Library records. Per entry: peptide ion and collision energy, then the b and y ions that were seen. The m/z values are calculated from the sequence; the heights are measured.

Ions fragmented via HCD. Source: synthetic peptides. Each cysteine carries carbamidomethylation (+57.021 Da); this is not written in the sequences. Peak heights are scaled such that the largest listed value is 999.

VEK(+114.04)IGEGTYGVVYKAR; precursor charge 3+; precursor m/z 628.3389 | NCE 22
moz 175.119 y 20 label y1
moz 229.118 y 160 label b2
moz 318.695 y 40 label y5^2
moz 368.229 y 30 label y6^2
moz 374.251 y 20 label y3
moz 396.740 y 50 label y7^2
moz 471.256 y 270 label b3
moz 478.272 y 50 label y8^2
moz 528.795 y 20 label y9^2
moz 537.314 y 130 label y4
moz 557.306 y 110 label y10^2
moz 574.783 y 20 label b10^2
moz 584.340 y 220 label b4
moz 621.828 y 70 label y11^2
moz 624.317 y 70 label b11^2
moz 636.383 y 180 label y5
moz 650.338 y 999 label y12^2
moz 673.851 y 20 label b12^2
moz 706.880 y 929 label y13^2
moz 735.451 y 30 label y6
moz 770.404 y 40 label b6
moz 792.473 y 130 label y7
moz 827.426 y 20 label b7
moz 827.949 y 639 label y14^2
moz 892.471 y 130 label y15^2
moz 928.473 y 40 label b8
moz 955.536 y 40 label y8
moz 1113.605 y 10 label y10
moz 1148.558 y 40 label b10
moz 1247.627 y 30 label b11
moz 1299.669 y 10 label y12

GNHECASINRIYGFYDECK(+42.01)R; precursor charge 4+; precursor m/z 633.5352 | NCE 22
moz 175.119 y 30 label y1
moz 317.652 y 50 label y4^2
moz 345.224 y 50 label y2
moz 375.166 y 100 label y5^2
moz 456.698 y 150 label y6^2
moz 491.561 y 30 label b13^3
moz 505.255 y 200 label y3
moz 530.232 y 20 label y7^2
moz 540.584 y 30 label b14^3
moz 570.254 y 20 label b10^2
moz 626.796 y 100 label b11^2
moz 634.298 y 290 label y4
moz 708.328 y 110 label b12^2
moz 736.839 y 440 label b13^2
moz 749.325 y 350 label y5
moz 810.373 y 999 label b14^2
moz 831.888 y 50 label y12^2
moz 888.430 y 10 label y13^2
moz 891.904 y 170 label b15^2
moz 912.388 y 80 label y6
moz 931.946 y 30 label y14^2
moz 949.418 y 170 label b16^2
moz 1013.939 y 50 label b17^2

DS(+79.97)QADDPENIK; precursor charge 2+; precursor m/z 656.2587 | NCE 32
moz 147.113 y 140 label y1
moz 260.197 y 80 label y2
moz 283.033 y 20 label b2
moz 300.671 y 10 label y5^2
moz 374.240 y 120 label y3
moz 411.091 y 20 label b3
moz 503.282 y 40 label y4
moz 600.335 y 999 label y5
moz 715.362 y 220 label y6
moz 830.389 y 430 label y7
moz 901.426 y 480 label y8

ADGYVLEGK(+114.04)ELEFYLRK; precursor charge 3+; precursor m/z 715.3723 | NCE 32
moz 147.113 y 80 label y1
moz 187.071 y 300 label b2
moz 244.093 y 370 label b3
moz 303.214 y 150 label y2
moz 363.719 y 60 label y5^2
moz 407.156 y 180 label b4
moz 416.298 y 120 label y3
moz 428.240 y 40 label y6^2
moz 506.225 y 60 label b5
moz 579.361 y 270 label y4
moz 619.309 y 20 label b6
moz 670.372 y 170 label y9^2
moz 698.883 y 559 label y10^2
moz 726.430 y 519 label y5
moz 763.404 y 559 label y11^2
moz 819.946 y 999 label y12^2
moz 855.472 y 500 label y6
moz 869.480 y 639 label y13^2
moz 951.012 y 60 label y14^2
moz 968.556 y 420 label y7
moz 979.523 y 240 label y15^2
moz 1037.036 y 60 label y16^2
moz 1097.599 y 450 label y8
moz 1339.737 y 90 label y9
moz 1396.758 y 280 label y10
moz 1525.801 y 120 label y11
moz 1638.885 y 50 label y12